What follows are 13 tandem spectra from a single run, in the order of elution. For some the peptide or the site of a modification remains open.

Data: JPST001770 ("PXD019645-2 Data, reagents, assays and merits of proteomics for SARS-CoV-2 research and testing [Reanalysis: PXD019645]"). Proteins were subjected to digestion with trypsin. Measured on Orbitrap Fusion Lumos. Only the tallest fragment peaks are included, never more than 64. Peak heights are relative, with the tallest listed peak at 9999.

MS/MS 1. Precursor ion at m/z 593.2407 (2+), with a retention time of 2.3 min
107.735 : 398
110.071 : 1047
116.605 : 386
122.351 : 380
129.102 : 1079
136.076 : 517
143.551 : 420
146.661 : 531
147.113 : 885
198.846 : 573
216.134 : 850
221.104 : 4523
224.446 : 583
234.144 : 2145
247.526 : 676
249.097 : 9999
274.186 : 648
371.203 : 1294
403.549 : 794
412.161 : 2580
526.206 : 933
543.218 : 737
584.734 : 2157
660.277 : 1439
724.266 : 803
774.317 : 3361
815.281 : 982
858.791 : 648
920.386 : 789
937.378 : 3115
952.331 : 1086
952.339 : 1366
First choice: (pyro)-QHYNC(cam)EHSK (0.99)
Modified residues: cyclisation to pyroglutamate on the N-terminus and carbamidomethylation on C5
Mass error: -0.0 ppm
Matched intensity: 80%
Peak identities: 110.071 = imm H, 129.102 = y1-H2O+, 136.076 = imm Y, 147.113 = y1+, 216.134 = y2-H2O+, 221.104 = a2+, 234.144 = y2+, 249.097 = b2+, 371.203 = y3+, 412.161 = b3+, 526.206 = b4+, 584.734 = parent-NH3++, 660.277 = y5+, 774.317 = y6+, 815.281 = b6+, 937.378 = y7+, 952.339 = b7+

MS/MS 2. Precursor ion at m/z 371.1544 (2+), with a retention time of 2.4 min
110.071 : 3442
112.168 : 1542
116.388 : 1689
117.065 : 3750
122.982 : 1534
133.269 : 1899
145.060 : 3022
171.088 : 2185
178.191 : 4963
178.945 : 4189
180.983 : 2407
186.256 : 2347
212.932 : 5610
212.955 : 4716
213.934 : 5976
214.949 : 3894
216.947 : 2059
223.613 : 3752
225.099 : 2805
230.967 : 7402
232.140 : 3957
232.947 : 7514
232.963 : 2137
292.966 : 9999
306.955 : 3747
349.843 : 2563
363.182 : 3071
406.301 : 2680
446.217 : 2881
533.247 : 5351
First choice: SGSM(ox)MGR (0.85); SGSMM(ox)GR (0.05)
Modified residues: oxidation on M4
Mass error: -0.4 ppm
Matched intensity: 19%
Peak identities, assuming the first: 117.065 = a2+, 145.060 = b2+, 232.140 = y2+, 363.182 = y3+, 446.217 = y4-CH4SO+, 533.247 = y5-CH4SO+

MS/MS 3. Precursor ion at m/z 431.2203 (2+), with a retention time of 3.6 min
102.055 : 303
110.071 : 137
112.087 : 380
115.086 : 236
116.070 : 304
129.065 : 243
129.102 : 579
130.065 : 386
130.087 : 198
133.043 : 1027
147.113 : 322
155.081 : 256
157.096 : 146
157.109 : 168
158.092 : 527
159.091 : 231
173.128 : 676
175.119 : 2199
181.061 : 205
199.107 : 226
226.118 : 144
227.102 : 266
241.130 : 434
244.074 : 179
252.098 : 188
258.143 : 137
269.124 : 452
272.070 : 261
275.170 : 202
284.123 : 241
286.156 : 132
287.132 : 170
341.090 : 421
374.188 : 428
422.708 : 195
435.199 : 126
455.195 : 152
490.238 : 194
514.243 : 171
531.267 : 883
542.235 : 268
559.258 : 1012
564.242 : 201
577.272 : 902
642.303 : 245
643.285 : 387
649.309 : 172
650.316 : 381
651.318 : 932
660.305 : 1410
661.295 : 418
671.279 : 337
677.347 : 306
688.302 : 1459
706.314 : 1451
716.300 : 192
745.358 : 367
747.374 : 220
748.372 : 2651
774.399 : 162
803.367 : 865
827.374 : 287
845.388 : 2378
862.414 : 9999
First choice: SPDLSSQK (0.90)
Modified residues: none
Mass error: +2.4 ppm
Matched intensity: 5%
Peak identities: 129.102 = y1-H2O+, 130.087 = y1-NH3+, 147.113 = y1+, 157.096 = a2+, 258.143 = y2-NH3+, 275.170 = y2+, 422.708 = parent-NH3++, 677.347 = y6+, 774.399 = y7+

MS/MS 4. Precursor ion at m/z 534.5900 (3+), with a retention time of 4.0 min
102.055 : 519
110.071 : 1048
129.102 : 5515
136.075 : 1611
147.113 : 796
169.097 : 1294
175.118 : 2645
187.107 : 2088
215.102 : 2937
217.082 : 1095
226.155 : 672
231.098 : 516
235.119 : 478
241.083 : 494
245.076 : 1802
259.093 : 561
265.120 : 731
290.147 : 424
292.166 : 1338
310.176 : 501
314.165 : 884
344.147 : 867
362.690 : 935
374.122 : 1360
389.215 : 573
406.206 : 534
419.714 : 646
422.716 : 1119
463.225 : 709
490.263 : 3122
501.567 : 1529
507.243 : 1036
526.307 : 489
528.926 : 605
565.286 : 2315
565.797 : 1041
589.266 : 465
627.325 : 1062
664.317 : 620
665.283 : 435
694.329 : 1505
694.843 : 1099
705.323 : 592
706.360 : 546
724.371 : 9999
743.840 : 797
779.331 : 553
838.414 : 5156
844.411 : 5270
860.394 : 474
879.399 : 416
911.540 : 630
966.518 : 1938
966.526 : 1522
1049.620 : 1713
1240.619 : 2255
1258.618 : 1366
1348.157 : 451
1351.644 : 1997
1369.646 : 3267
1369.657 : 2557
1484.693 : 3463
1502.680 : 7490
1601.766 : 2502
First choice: VDEEYKNPHTVDR (0.99)
Modified residues: none
Mass error: +0.0 ppm
Matched intensity: 69%
Peak identities: 102.055 = imm E, 110.071 = imm H, 136.075 = imm Y, 175.118 = y1+, 187.107 = a2+, 215.102 = b2+, 217.082 = internal DE-CO, 231.098 = internal EE-CO, 235.119 = internal PH, 241.083 = internal EE-H2O, 245.076 = internal DE, 259.093 = internal EE, 290.147 = y2+, 292.166 = internal YK, 314.165 = y5++, 344.147 = b3+, 362.690 = y6++, 374.122 = internal DEE, 389.215 = y3+, 406.206 = internal YKN, 419.714 = y7++, 463.225 = y11+++, 490.263 = y4+, 501.567 = y12+++, 565.286 = y9++, 627.325 = y5+, 694.329 = y11++, 705.323 = b12-H2O++, 706.360 = y6-H2O+, 724.371 = y6+, 838.414 = y7+, 860.394 = b7-H2O+, 966.518 = y8+, 1240.619 = y10-H2O+, 1258.618 = y10+, 1369.646 = y11-H2O+, 1484.693 = y12-H2O+, 1502.680 = y12+, 1601.766 = parent+

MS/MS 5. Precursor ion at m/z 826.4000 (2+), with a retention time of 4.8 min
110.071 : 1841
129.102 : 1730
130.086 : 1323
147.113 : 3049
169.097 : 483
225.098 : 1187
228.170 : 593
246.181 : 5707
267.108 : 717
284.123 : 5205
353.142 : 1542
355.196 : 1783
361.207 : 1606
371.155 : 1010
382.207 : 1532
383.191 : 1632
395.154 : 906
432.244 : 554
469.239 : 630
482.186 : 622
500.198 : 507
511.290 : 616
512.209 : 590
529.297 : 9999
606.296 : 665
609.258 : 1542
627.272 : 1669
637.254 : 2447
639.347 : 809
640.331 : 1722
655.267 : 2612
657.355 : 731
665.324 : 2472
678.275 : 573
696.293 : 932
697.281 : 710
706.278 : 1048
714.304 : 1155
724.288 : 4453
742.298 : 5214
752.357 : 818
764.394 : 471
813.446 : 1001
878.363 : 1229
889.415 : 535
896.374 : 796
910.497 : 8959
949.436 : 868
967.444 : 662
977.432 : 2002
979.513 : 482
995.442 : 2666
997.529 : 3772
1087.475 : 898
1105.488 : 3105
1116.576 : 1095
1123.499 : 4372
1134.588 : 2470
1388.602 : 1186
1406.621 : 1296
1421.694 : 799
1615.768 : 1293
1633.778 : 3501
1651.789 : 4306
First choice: ETGTEHSPGVQPADVK (0.99)
Modified residues: none
Mass error: +0.3 ppm
Matched intensity: 82%
Peak identities: 110.071 = imm H, 129.102 = y1-H2O+, 130.086 = y1-NH3+, 147.113 = y1+, 169.097 = internal PA, 225.098 = internal HS, 228.170 = y2-H2O+, 246.181 = y2+, 267.108 = internal EH, 284.123 = internal PAD, 361.207 = y3+, 371.155 = b4-H2O+, 382.207 = internal PGVQ, 383.191 = internal PADV, 432.244 = y4+, 500.198 = b5-H2O+, 511.290 = y5-H2O+, 529.297 = y5+, 627.272 = a6+, 637.254 = b6-H2O+, 639.347 = y6-H2O+, 640.331 = y6-NH3+, 655.267 = b6+, 657.355 = y6+, 714.304 = a7+, 724.288 = b7-H2O+, 742.298 = b7+, 813.446 = y8+, 878.363 = b9-H2O+, 896.374 = b9+, 910.497 = y9+, 967.444 = a10+, 977.432 = b10-H2O+, 979.513 = y10-H2O+, 995.442 = b10+, 997.529 = y10+, 1105.488 = b11-H2O+, 1116.576 = y11-H2O+, 1123.499 = b11+, 1134.588 = y11+, 1388.602 = b14-H2O+, 1406.621 = b14+, 1421.694 = y14+, 1651.789 = parent+

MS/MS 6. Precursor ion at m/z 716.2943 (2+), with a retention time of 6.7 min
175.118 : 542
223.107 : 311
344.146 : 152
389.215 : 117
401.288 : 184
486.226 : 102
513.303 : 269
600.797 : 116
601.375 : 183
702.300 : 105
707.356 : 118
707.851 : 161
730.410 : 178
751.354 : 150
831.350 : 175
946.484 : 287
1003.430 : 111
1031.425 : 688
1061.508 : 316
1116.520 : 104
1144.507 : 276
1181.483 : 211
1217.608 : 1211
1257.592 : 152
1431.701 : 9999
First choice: SYGEEDFEYHR (0.90)
Modified residues: none
Mass error: +0.1 ppm
Matched intensity: 7%
Peak identities: 175.118 = y1+, 223.107 = a2+, 751.354 = y5+, 1181.483 = y9+

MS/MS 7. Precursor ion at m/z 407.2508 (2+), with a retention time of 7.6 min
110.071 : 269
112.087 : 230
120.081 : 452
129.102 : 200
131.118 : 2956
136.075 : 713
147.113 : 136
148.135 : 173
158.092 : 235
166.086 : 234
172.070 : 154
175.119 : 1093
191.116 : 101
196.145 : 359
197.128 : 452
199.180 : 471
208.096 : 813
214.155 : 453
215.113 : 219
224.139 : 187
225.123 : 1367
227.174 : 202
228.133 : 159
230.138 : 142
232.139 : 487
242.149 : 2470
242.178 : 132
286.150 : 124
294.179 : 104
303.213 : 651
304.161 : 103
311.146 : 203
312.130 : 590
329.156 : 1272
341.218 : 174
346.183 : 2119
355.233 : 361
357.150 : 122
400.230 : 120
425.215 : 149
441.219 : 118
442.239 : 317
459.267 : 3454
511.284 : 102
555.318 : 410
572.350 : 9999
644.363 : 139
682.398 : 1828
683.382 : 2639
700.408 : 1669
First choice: LQLINGR (0.99)
Modified residues: none
Mass error: +0.3 ppm
Matched intensity: 73%
Peak identities: 112.087 = imm R-NH3, 158.092 = y1-NH3+, 172.070 = internal NG, 175.119 = y1+, 199.180 = internal LI-CO, 214.155 = a2+, 215.113 = y2-NH3+, 224.139 = b2-H2O+, 225.123 = b2-NH3+, 227.174 = internal LI, 228.133 = internal IN, 230.138 = y4++, 232.139 = y2+, 242.149 = b2+, 329.156 = y3-NH3+, 341.218 = internal LIN, 346.183 = y3+, 355.233 = b3+, 442.239 = y4-NH3+, 459.267 = y4+, 555.318 = y5-NH3+, 572.350 = y5+, 683.382 = y6-NH3+, 700.408 = y6+

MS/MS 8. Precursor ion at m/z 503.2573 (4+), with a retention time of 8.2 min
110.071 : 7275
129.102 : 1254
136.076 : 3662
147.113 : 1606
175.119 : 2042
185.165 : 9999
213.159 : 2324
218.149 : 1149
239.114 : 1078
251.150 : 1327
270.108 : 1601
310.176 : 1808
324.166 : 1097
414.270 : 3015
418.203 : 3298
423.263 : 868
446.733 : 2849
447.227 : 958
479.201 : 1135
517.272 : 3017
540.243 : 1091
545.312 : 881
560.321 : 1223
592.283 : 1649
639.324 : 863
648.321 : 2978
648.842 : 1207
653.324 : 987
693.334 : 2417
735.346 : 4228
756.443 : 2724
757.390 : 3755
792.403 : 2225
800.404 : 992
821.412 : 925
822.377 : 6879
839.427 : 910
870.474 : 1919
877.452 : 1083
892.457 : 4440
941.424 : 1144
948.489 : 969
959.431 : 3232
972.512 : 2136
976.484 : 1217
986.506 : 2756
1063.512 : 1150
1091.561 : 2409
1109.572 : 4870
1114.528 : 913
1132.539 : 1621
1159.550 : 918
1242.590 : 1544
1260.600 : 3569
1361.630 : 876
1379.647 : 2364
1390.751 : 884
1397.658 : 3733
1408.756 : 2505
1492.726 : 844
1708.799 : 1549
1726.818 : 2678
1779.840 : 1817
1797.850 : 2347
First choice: LVASELHTSLHSSMVGADR (0.99)
Modified residues: none
Mass error: +0.0 ppm
Matched intensity: 47%
Peak identities: 110.071 = imm H, 175.119 = y1+, 185.165 = a2+, 213.159 = b2+, 239.114 = internal HT, 251.150 = internal LH, 418.203 = y4+, 517.272 = y5+, 735.346 = y7+, 822.377 = y8+, 941.424 = y9-H2O+, 959.431 = y9+, 1159.550 = y11+, 1242.590 = y12-H2O+, 1260.600 = y12+, 1379.647 = y13-H2O+, 1397.658 = y13+, 1492.726 = y14-H2O+, 1708.799 = y16-H2O+, 1726.818 = y16+, 1779.840 = y17-H2O+, 1797.850 = y17+

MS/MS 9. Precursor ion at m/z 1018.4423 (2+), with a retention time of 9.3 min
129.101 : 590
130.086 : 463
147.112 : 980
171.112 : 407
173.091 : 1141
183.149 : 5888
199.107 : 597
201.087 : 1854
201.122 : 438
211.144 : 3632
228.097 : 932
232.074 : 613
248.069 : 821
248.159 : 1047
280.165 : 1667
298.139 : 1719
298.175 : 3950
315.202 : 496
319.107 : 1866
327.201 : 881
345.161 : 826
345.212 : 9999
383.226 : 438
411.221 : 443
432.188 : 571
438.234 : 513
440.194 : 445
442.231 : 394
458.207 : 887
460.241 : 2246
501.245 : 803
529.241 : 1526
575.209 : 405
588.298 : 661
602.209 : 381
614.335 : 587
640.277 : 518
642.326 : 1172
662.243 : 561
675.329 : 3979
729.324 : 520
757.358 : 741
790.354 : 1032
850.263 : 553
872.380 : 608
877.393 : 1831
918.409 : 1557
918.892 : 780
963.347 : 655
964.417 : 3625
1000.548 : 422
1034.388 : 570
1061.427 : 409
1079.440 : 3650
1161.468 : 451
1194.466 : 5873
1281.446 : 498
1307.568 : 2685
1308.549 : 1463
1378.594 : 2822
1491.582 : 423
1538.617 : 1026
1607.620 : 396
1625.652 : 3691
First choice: AEPLSC(cam)ALDDSSDSQDPTK (0.99)
Modified residues: carbamidomethylation on C6
Mass error: +0.6 ppm
Matched intensity: 87%
Peak identities: 129.101 = y1-H2O+, 130.086 = y1-NH3+, 147.112 = y1+, 171.112 = internal PT-CO, 173.091 = a2+, 183.149 = internal PL-CO, 199.107 = internal PT, 201.087 = b2+, 201.122 = internal LS, 211.144 = internal PL, 232.074 = internal C(cam)A, 248.069 = internal SC(cam), 248.159 = y2+, 280.165 = internal PLS-H2O, 298.139 = b3+, 298.175 = internal PLS, 319.107 = internal SC(cam)A, 327.201 = y3-H2O+, 345.161 = internal C(cam)AL, 345.212 = y3+, 383.226 = a4+, 411.221 = b4+, 432.188 = internal LSC(cam)A, 442.231 = y4-H2O+, 458.207 = internal PLSC(cam), 460.241 = y4+, 529.241 = internal PLSC(cam)A, 588.298 = y5+, 640.277 = b6-H2O+, 642.326 = internal PLSC(cam)AL, 675.329 = y6+, 729.324 = b7+, 790.354 = y7+, 877.393 = y8+, 918.409 = y17++, 964.417 = y9+, 1061.427 = y10-H2O+, 1079.440 = y10+, 1194.466 = y11+, 1307.568 = y12+, 1378.594 = y13+, 1538.617 = y14+, 1607.620 = y15-H2O+, 1625.652 = y15+

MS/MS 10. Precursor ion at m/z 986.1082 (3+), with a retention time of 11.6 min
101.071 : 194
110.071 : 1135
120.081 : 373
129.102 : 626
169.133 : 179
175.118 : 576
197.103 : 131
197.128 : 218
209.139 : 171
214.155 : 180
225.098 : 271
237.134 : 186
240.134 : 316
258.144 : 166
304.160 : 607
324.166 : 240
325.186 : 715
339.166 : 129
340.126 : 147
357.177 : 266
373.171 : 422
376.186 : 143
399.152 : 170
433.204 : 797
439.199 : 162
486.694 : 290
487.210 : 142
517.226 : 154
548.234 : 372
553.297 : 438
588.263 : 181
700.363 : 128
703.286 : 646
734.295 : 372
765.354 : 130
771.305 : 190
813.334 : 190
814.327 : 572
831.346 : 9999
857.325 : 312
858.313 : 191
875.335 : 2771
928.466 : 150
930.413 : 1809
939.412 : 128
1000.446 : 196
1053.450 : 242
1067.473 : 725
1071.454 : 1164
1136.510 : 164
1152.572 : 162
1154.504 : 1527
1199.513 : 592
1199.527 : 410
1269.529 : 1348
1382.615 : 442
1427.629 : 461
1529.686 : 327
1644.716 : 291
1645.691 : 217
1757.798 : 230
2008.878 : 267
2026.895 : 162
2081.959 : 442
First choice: KEDGSADGDPVQIDFIDSHVPGEDEER (0.99)
Modified residues: none
Mass error: +0.7 ppm
Matched intensity: 92%
Peak identities: 101.071 = imm Q, 110.071 = imm H, 120.081 = imm F, 169.133 = internal PV-CO, 175.118 = y1+, 197.103 = internal SH-CO, 197.128 = internal PV, 209.139 = internal HV-CO, 225.098 = internal SH, 237.134 = internal HV, 240.134 = b2-H2O+, 258.144 = b2+, 304.160 = y2+, 324.166 = internal SHV, 325.186 = internal PVQ, 340.126 = internal DSH, 357.177 = internal QID, 373.171 = b3+, 376.186 = internal IDF, 399.152 = internal PGED, 433.204 = y3+, 486.694 = b10++, 517.226 = b5+, 548.234 = y4+, 553.297 = internal PVQID, 588.263 = b6+, 700.363 = internal PVQIDF, 703.286 = b7+, 734.295 = y6+, 813.334 = y7-H2O+, 814.327 = y7-NH3+, 831.346 = y7+, 857.325 = b9-H2O+, 858.313 = b9-NH3+, 875.335 = b9+, 930.413 = y8+, 1053.450 = b11-H2O+, 1067.473 = y9+, 1071.454 = b11+, 1154.504 = y10+, 1199.513 = b12+, 1269.529 = y11+, 1382.615 = y12+, 1427.629 = b14+, 1529.686 = y13+, 1644.716 = y14+, 1757.798 = y15+, 2008.878 = b19-H2O+, 2026.895 = b19+, 2081.959 = y18+

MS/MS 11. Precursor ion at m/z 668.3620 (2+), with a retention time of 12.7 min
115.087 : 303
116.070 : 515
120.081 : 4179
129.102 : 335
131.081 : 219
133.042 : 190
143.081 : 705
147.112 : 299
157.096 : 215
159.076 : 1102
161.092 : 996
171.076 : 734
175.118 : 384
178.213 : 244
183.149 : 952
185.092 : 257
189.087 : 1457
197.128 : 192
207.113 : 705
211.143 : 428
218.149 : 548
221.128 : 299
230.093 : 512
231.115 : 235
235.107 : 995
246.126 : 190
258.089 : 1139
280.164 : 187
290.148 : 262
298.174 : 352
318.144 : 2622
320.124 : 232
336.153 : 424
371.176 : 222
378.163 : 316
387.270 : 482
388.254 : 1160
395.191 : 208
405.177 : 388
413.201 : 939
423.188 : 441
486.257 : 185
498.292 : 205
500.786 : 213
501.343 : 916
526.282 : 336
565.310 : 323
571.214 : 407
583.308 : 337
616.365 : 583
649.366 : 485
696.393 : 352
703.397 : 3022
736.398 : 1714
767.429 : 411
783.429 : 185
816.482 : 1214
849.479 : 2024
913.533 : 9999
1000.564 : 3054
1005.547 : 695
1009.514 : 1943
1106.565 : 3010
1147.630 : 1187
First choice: STFSPISDIGLAK (0.50); STFSPISDLGLAK (0.50)
Peak identities, assuming the first: 120.081 = imm F, 129.102 = y1-H2O+, 147.112 = y1+, 157.096 = internal SP-CO, 161.092 = a2+, 171.076 = b2-H2O+, 183.149 = internal PI-CO, 185.092 = internal SP, 189.087 = b2+, 207.113 = internal FS-CO, 211.143 = internal PI, 218.149 = y2+, 235.107 = internal FS, 280.164 = internal SPI-H2O, 298.174 = internal SPI, 318.144 = b3-H2O+, 336.153 = b3+, 388.254 = y4+, 395.191 = a4+, 405.177 = b4-H2O+, 413.201 = internal PISD, 423.188 = b4+, 500.786 = y10++, 501.343 = y5+, 526.282 = internal PISDI, 565.310 = y11-H2O++, 583.308 = internal PISDIG, 616.365 = y6+, 703.397 = y7+, 816.482 = y8+, 913.533 = y9+, 1000.564 = y10+, 1147.630 = y11+

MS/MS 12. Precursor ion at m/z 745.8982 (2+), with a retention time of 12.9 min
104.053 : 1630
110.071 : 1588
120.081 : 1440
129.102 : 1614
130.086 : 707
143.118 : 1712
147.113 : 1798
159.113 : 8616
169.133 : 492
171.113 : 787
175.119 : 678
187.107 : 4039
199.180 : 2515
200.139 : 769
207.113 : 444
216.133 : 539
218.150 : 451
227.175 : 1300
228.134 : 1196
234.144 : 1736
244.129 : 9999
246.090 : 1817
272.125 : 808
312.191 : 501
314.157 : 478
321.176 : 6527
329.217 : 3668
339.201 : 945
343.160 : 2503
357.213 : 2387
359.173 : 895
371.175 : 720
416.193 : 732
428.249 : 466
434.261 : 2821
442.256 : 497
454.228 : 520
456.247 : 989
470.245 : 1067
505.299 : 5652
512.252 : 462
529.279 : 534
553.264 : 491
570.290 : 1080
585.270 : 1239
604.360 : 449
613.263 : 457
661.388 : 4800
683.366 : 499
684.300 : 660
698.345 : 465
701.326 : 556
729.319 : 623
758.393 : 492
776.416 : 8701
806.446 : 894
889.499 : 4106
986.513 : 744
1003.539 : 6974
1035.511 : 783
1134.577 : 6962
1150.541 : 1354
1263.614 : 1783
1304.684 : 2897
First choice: SVGLMNIDGVAISSK (0.99)
Modified residues: none
Mass error: +0.5 ppm
Matched intensity: 80%
Peak identities: 104.053 = imm M, 129.102 = y1-H2O+, 130.086 = y1-NH3+, 143.118 = internal GL-CO, 147.113 = y1+, 159.113 = a2+, 171.113 = internal GL, 187.107 = b2+, 200.139 = internal NI-CO, 216.133 = a3+, 228.134 = internal NI, 234.144 = y2+, 244.129 = b3+, 246.090 = internal MN, 272.125 = internal DGV, 321.176 = y3+, 329.217 = a4+, 339.201 = b4-H2O+, 343.160 = internal NID, 357.213 = b4+, 359.173 = internal LMN, 416.193 = internal GLMN, 434.261 = y4+, 470.245 = b5-H2O+, 505.299 = y5+, 585.270 = b6-NH3+, 604.360 = y6+, 661.388 = y7+, 776.416 = y8+, 889.499 = y9+, 1003.539 = y10+, 1134.577 = y11+, 1304.684 = y13+

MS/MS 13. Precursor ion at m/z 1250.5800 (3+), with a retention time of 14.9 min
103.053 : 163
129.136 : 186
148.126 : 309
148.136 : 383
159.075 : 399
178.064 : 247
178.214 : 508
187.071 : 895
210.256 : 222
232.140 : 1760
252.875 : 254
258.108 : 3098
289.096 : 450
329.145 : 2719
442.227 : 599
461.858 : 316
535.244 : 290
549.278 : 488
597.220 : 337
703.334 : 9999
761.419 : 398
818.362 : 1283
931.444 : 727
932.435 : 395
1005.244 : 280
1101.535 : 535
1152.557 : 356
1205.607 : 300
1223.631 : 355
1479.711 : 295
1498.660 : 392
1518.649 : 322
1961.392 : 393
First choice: DAAAIC(cam)QPSAGVHIVM(ox)PGYYSPESMGLLDPATSDGR (0.50); DAAAIC(cam)QPSAGVHIVMPGYYSPESM(ox)GLLDPATSDGR (0.40)
Peak identities, assuming the first: 159.075 = a2+, 187.071 = b2+, 232.140 = y2+, 258.108 = b3+, 289.096 = internal C(cam)Q, 329.145 = b4+, 442.227 = b5+, 535.244 = y5+, 549.278 = internal PSAGVH, 703.334 = y7+, 818.362 = y8+, 931.444 = y9+